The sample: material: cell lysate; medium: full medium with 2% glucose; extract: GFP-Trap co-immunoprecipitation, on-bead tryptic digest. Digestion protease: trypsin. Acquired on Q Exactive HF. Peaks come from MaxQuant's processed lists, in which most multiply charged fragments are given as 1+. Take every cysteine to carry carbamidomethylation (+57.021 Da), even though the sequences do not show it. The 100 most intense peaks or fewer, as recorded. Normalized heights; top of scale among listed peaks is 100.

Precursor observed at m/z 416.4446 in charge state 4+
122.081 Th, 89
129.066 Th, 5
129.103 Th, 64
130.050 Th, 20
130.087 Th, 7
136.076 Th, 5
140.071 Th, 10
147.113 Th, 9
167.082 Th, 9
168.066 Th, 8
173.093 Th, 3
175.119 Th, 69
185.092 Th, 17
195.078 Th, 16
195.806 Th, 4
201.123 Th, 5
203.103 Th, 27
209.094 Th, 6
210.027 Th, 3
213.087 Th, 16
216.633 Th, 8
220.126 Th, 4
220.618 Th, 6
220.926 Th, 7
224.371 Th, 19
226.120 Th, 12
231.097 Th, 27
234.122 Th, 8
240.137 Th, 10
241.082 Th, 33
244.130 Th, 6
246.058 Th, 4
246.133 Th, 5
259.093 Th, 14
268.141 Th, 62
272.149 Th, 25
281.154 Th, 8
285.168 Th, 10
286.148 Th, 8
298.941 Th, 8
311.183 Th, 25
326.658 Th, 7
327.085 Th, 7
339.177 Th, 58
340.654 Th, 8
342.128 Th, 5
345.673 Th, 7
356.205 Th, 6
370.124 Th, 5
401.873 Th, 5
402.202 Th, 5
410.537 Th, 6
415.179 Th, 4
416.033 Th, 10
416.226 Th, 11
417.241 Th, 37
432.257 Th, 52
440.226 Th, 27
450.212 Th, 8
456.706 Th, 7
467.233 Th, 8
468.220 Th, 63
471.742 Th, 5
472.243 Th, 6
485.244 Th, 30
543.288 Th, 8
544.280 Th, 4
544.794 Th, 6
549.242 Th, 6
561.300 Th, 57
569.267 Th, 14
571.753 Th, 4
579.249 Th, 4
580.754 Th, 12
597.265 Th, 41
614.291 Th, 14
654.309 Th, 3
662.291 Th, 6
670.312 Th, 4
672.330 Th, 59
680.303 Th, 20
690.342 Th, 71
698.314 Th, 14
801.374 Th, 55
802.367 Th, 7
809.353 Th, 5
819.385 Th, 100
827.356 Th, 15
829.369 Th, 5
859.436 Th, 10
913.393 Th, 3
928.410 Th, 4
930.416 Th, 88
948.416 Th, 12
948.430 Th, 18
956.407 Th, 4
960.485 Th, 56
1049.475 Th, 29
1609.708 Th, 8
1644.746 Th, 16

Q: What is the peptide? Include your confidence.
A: QRAEETEEEEKER
Reliability: almost certain, 99%

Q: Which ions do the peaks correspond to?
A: 819.385 [y6]; 930.416 [y7-H2O]; 690.342 [y5]; 175.119 [y1]; 468.220 [b4-NH3]; 268.141 [b2-NH3]; 672.330 [y5-H2O]; 339.177 [b3-NH3]; 561.300 [y4]; 801.374 [y6-H2O]; 432.257 [y3]; 597.265 [b5-NH3]; 241.082 [int EE-H2O]; 485.244 [b4]; 1049.475 [y8]; 203.103 [int ET-CO]; 231.097 [int ET]; 272.149 [y4-H2O++]; 680.303 [b11++]; 948.430 [y7]; 213.087 [int ET-H2O]; 827.356 [b7-NH3]; 259.093 [int EE]; 614.291 [b5]; 698.314 [b6-NH3]; 580.754 [y9-H2O++]; 285.168 [b2]; 286.148 [y2-H2O]; 281.154 [y4++]; 216.633 [y3++]; 467.233 [b4-H2O]; 234.122 [b4-H2O++]; 543.288 [y4-H2O]; 345.673 [y5++]; 356.205 [b3]

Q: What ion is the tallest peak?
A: What appears at m/z 819.385 is y6, namely the last 6 residues (EEEKER), charge 1+.